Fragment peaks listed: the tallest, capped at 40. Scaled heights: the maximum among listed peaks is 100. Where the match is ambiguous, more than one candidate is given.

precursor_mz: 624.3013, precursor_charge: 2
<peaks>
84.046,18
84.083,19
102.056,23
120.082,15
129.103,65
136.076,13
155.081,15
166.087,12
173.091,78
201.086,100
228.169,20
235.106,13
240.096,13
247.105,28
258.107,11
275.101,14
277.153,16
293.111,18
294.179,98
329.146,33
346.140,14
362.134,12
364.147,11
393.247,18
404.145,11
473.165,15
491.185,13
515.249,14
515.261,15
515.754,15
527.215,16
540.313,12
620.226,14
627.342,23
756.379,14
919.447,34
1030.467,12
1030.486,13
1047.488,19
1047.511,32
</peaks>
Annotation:
* 166.09 = y1+
* 294.18 = y2+
* 393.25 = y3+
* 540.31 = y4+
* 627.34 = y5+
* 756.38 = y6+
* 919.45 = y7+
* 1047.51 = y8+
* 201.09 = b2+
* 329.15 = b3+
* 277.15 = y2-NH3+
* 1030.49 = y8-NH3+
* 515.26 = y8-H2O++
* 515.75 = y8-NH3++
* 173.09 = a2+
* 228.17 = VK internal
* 235.11 = SF internal
* 240.10 = EQ-H2O internal
* 258.11 = EQ internal
* 275.10 = YE-H2O internal
* 293.11 = YE internal
* 346.14 = ESF-H2O internal
* 364.15 = ESF internal
* 527.22 = YESF internal
* 84.05 = imm E-H2O
* 84.08 = imm K-NH3
* 102.06 = imm E
* 120.08 = imm F
* 136.08 = imm Y
First choice: AEQYESFVKF, probability 99%
Formula: C59H82N12O18
Calculated monoisotopic mass: 1246.5870 Da
Share of listed intensity explained: 77%
Bond coverage: 8 of 9
Source protein: Akirin-1 (AKIRIN1, Q9H9L7)
Protein positions: 165-174
Taxon: Homo sapiens
Precursor neutral mass: 1246.588 Da

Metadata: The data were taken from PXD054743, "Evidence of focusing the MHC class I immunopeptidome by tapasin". Sampled organism(s): Homo sapiens. Conditions of this sample: strain: LCL 721.220; material: B-lymphoblast cell line; genotype: HLA-B*44:05 W147A mutant with tapasin; extract: MHC class I immunoaffinity purified peptides, acid eluted; fraction: 3. No protease was added before measurement. Instrument of acquisition: TripleTOF 5600.